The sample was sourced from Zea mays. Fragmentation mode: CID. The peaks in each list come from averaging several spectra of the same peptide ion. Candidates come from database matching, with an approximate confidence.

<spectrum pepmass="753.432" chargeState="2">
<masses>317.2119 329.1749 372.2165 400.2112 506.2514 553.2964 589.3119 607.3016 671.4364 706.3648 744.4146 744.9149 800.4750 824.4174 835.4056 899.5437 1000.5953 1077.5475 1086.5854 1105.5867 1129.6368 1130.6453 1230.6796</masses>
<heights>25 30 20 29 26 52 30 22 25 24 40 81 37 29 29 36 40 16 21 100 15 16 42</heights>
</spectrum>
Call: KFTETVELQIGLK (confident, 99%)
PTMs: none | Chemical formula: C69H116N16O21 | Backbone bonds with an ion: 7 of 12
What each peak is:
ion	m/z
y3	317.2119
b4	506.2514
b5	607.3016
y6	671.4364
b6	706.3648
prec-18^2	744.4146
prec-17^2	744.9149
y7	800.4750
b7	835.4056
y8	899.5437
y9	1000.5953
y10	1129.6368
y10 isotope	1130.6453
y11	1230.6796